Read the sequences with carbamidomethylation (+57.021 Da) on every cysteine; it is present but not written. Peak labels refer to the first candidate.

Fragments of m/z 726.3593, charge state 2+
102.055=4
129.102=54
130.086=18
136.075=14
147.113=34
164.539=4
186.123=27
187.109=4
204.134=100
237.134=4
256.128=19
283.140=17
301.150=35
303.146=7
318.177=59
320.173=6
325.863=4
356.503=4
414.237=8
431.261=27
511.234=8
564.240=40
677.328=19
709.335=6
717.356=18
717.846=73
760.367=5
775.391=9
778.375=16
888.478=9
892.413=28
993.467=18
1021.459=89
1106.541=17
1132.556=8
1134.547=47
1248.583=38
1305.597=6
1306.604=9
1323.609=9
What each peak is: 102.055 -> imm E | 129.102 -> y1-H2O | 130.086 -> y1-NH3 | 136.075 -> imm Y | 147.113 -> y1 | 186.123 -> y2-H2O | 187.109 -> y2-NH3 | 204.134 -> y2 | 301.150 -> y3-NH3 | 303.146 -> b2-NH3 | 318.177 -> y3 | 320.173 -> b2 | 414.237 -> y4-NH3 | 431.261 -> y4 | 511.234 -> b8(2+) | 564.240 -> b4 | 677.328 -> b5 | 717.356 -> prec-H2O(2+) | 717.846 -> prec-NH3(2+) | 760.367 -> b6-H2O | 775.391 -> y7 | 778.375 -> b6 | 888.478 -> y8 | 892.413 -> b7 | 993.467 -> a8 | 1021.459 -> b8 | 1106.541 -> a9 | 1132.556 -> y10 | 1134.547 -> b9 | 1248.583 -> b10 | 1305.597 -> b11
Proposed peptide: YREDITNELNGK 0.99
Formula: C61H98N18O23
Monoisotopic mass: 1450.7052 Da
Explained intensity: 92%
Backbone bonds with an ion: 9 of 11
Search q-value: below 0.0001
Measured neutral mass: 1450.704 Da

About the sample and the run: Material from Nematostella vectensis was analysed. Peptides were generated by digestion with trypsin. Note that the data were acquired on Q Exactive with HCD fragmentation.